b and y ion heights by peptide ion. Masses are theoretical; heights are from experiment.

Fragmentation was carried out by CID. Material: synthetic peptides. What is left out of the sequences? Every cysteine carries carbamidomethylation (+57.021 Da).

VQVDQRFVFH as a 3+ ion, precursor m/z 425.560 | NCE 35
156.077	40	y1
228.134	240	b2
303.145	20	y2
327.203	40	b3
417.224	649	y6^2
442.230	150	b4
474.738	100	y7^2
524.272	999	y8^2
560.301	10	b9^2
588.301	190	y9^2

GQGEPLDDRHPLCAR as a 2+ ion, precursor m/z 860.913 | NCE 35
372.151	61	b4
406.187	61	y3
455.245	569	y7^2
512.759	891	y8^2
519.271	61	y4
553.255	15	b10^2
570.272	61	y9^2
582.288	61	b6
601.781	15	b11^2
616.324	645	y5
626.814	31	y10^2
658.323	77	b12^2
675.341	999	y11^2
697.315	323	b7
738.338	61	b13^2
739.862	46	y12^2
753.382	922	y6
768.373	277	y13^2
773.857	46	b14^2
812.342	261	b8
832.402	31	y14^2
909.484	569	y7
968.443	261	b9
1024.510	584	y8
1105.502	215	b10
1315.639	61	b12
1546.707	77	b14

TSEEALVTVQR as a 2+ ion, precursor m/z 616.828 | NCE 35
303.178	140	y2
318.130	20	b3
402.246	230	y3
447.172	60	b4
503.294	999	y4
518.209	130	b5
522.788	70	y9^2
566.304	10	y10^2
602.362	529	y5
631.293	200	b6
715.446	340	y6
730.362	539	b7
786.483	170	y7
831.409	130	b8
915.526	100	y8
930.478	60	b9
1044.568	50	y9
1058.536	50	b10

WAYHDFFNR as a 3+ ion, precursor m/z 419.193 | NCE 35
175.119	20	y1
218.619	20	y3^2
258.124	70	b2
279.627	20	b4^2
289.162	120	y2
292.153	30	y4^2
337.140	40	b5^2
349.666	30	y5^2
410.674	90	b6^2
418.196	40	y6^2
436.230	310	y3
484.208	10	b7^2
499.728	350	y7^2
535.246	999	y8^2
541.230	30	b8^2
583.299	120	y4
698.326	100	y5

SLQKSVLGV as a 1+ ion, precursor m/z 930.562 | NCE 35
329.182	70	b3
457.277	80	b4
474.292	10	y5
544.309	100	b5
602.387	150	y6
643.377	350	b6
730.446	60	y7
756.461	999	b7
813.483	300	b8

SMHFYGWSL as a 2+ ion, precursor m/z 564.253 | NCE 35
219.080	430	b2
356.139	30	b3
405.213	50	y3
455.189	110	b7^2
462.235	40	y4
498.705	929	b8^2
503.207	50	b4
520.737	50	y8^2
625.298	30	y5
666.270	120	b5
723.292	90	b6
772.366	30	y6
909.425	999	y7
996.403	310	b8